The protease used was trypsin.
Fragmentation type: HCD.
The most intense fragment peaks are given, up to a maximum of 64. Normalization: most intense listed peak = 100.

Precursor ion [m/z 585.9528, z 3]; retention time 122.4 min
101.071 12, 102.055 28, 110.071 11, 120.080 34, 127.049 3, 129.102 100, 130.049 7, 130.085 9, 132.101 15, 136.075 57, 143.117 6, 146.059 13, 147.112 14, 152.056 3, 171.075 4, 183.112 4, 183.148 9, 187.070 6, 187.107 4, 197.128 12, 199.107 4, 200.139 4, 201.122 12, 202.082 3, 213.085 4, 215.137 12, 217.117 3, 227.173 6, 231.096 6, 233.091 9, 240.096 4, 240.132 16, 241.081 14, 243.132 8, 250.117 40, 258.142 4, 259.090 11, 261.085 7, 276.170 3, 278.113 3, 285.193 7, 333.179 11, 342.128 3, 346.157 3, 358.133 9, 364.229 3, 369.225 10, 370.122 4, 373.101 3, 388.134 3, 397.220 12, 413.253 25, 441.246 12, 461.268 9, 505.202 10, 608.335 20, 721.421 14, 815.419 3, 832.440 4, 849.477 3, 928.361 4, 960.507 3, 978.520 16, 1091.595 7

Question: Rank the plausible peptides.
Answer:
1) NYEEEIEQLFKGEK (very high, 99%)

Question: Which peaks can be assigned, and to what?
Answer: {"147.112": "y1", "333.179": "y3", "461.268": "y4", "608.335": "y5", "721.421": "y6", "849.477": "y7", "978.520": "y8", "1091.595": "y9", "278.113": "b2", "129.102": "y1-H2O", "130.085": "y1-NH3", "258.142": "y2-H2O", "832.440": "y7-NH3", "960.507": "y8-H2O", "261.085": "b2-NH3", "250.117": "a2", "370.122": "EEE-H2O internal", "388.134": "EEE internal", "101.071": "imm Q", "102.055": "imm E", "120.080": "imm F", "136.075": "imm Y"}

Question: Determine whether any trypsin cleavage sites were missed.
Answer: It contains 1, located after K11.

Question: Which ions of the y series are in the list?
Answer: y1, y3, y4, y5, y6, y7, y8 and y9.

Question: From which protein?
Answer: Methylthioribose-1-phosphate isomerase (mtnA, O31662), residues 338 to 351.